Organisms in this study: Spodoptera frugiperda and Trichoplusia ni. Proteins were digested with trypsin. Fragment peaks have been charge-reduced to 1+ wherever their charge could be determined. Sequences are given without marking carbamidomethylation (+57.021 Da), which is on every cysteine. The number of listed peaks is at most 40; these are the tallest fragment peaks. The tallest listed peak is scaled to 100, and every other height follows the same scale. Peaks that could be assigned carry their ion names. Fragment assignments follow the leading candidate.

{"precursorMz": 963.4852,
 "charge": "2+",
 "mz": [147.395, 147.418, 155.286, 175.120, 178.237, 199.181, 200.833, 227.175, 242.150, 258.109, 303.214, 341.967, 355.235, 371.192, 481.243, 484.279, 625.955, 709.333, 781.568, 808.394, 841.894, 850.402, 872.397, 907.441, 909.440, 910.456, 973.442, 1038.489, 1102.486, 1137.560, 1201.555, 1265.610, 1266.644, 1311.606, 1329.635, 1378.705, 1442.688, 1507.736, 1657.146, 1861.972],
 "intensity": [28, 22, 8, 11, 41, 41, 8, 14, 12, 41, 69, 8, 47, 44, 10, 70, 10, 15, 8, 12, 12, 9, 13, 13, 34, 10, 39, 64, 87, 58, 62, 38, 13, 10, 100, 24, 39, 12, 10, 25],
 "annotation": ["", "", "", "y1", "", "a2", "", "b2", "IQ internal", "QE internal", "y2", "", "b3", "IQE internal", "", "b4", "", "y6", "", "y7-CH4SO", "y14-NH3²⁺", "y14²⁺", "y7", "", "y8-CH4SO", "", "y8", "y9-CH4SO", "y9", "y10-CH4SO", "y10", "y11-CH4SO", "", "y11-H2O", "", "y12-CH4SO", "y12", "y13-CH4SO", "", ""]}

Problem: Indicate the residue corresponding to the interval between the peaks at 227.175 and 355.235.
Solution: A difference of 128.060 is observed; it matches glutamine (Q), residue mass 128.059.

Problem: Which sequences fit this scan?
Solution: IIQELQVETYGSM[Oxidation]DKR
Confidence in the match: very high, 99%

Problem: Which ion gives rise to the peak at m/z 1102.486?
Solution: What appears at m/z 1102.486 is y9, namely the last 9 residues (ETYGSMDKR), charge 1+.

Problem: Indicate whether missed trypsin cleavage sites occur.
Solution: Missed cleavages: 1; C-terminal to K15.

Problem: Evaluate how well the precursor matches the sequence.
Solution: From the calculated m/z, 963.4855, an error of -0.3 ppm follows.

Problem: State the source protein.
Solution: 26S proteasome non-ATPase regulatory subunit 12 (LOC118264598, A0A2H1WLC9, Spodoptera frugiperda), residues 168 to 183; the same sequence is also encoded elsewhere (other genes: 1).